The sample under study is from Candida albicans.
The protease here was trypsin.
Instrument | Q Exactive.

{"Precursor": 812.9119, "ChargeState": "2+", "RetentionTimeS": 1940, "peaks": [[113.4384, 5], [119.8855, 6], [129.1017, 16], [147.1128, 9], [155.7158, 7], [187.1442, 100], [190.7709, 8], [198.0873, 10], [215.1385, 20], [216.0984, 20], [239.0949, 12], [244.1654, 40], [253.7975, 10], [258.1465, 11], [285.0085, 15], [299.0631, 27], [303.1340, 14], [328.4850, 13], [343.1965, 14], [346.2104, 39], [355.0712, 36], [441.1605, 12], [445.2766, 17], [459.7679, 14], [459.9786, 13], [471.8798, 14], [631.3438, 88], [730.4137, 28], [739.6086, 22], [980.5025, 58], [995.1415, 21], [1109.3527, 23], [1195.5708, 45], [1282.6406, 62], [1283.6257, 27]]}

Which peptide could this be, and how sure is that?
TIQSSQSYVGEVAQK 0.99

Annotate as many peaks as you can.
129.1017 [y1-H2O], 147.1128 [y1], 187.1442 [a2], 198.0873 [int QS-H2O], 215.1385 [b2], 216.0984 [int QS], 258.1465 [y2-NH3], 343.1965 [b3], 346.2104 [y3], 445.2766 [y4], 631.3438 [y6], 730.4137 [y7], 980.5025 [y9], 1282.6406 [y12]

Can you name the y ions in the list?
y1, y3, y4, y6, y7, y9 and y12.

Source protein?
Fatty acid synthase subunit alpha (FAS2, A0A1D8PK65), residues 1738 to 1752.

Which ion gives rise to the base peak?
That's a2 at m/z 187.1442, in other words the first 2 residues (TI), charge 1+, minus CO.

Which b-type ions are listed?
b2 and b3.